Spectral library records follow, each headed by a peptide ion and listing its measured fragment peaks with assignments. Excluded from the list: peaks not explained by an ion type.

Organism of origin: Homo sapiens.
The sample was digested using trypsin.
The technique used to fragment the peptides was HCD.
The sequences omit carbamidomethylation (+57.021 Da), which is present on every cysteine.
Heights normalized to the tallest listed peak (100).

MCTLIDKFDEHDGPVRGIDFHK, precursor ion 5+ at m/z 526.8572
104.053 100 imm(M)
110.072 92 imm(H)
120.081 23 imm(F)
129.103 53 y(1)-H2O
130.086 22 y(1)-NH3
133.043 15 imm(C(cam))
147.113 25 y(1)
187.144 36 internal TL-CO
215.139 15 internal TL
234.091 18 internal CT-CO
244.076 9 internal CT-H2O
244.129 8 internal DK
262.085 18 internal CT
264.083 8 a(2)
285.135 12 internal FH
292.079 16 b(2)
357.161 12 internal CTL-H2O
375.170 9 internal CTL
393.127 9 b(3)
431.240 19 y(3)
459.906 8 y(12)+++
488.197 7 b(4)-H2O
502.920 10 y(13)+++
554.309 12 y(10)-H2O++
563.314 28 y(10)++
590.284 12 y(15)+++
611.819 8 y(11)-H2O++
620.826 18 y(11)++
632.984 10 y(16)+++
671.324 18 y(17)+++
709.022 18 y(18)+++
746.716 13 y(19)+++
811.396 11 y(14)++
884.925 12 y(15)++
885.425 17 y(15)++ isotope
Certainty: 99%

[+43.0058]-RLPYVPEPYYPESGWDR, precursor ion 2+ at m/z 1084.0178
136.076 3 imm(Y)
157.108 5 y(1)-H2O
158.093 7 y(1)-NH3
159.092 5 imm(W)
175.119 43 y(1)
200.114 14 b(1)
227.103 4 internal PE
233.129 4 internal PY-CO
261.123 14 internal PY
273.119 5 y(2)-NH3
285.204 7 a(2)
296.173 5 b(2)-NH3
313.199 4 b(2)
360.193 5 internal PYV
393.225 7 b(3)-NH3
424.188 4 internal PYY
556.291 7 b(4)-NH3
620.279 22 y(5)
644.392 8 a(5)
650.285 5 internal PEPYY
672.390 7 b(5)
846.379 7 y(7)
870.487 4 a(7)
881.452 9 b(7)-NH3
898.478 14 b(7)
1075.503 100 precursor-NH3++
1269.552 22 y(10)
1321.671 4 b(10)
1495.647 30 y(12)
1530.743 4 b(12)-NH3
Certainty: 99%